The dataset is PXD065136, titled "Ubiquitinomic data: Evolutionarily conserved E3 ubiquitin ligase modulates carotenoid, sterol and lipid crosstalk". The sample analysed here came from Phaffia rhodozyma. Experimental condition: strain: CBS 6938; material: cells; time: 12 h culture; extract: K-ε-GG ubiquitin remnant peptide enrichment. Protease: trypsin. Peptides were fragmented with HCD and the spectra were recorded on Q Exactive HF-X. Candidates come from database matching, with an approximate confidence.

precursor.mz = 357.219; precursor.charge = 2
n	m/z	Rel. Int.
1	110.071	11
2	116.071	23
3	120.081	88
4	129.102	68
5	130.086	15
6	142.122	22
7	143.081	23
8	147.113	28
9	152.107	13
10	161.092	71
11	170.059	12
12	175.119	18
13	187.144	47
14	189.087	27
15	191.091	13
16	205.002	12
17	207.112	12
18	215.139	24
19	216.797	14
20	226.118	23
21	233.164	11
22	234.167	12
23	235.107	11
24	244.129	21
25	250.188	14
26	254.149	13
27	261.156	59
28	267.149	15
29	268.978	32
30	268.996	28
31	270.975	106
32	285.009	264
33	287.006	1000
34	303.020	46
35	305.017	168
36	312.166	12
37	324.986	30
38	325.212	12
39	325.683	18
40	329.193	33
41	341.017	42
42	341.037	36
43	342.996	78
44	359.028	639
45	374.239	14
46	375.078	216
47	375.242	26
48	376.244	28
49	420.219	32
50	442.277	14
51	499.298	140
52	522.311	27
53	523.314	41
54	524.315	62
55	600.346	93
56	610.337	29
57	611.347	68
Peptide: LTGLGPR
Chance of being right: 90%
Mods: none | Elemental formula: C31H56N10O9 | Matched intensity: 10% | Backbone bonds with an ion: 5 of 6 | Protein match: Aminomethyltransferase (A0A0F7SR62) | Position in protein: 271-277 | Protein's organism: Phaffia rhodozyma | Measured neutral mass: 712.423 Da
Assignments:
  175.119 y1
  187.144 a2
  215.139 b2
  254.149 b3-H2O
  312.166 y3-NH3
  329.193 y3
  442.277 y4
  499.298 y5
  600.346 y6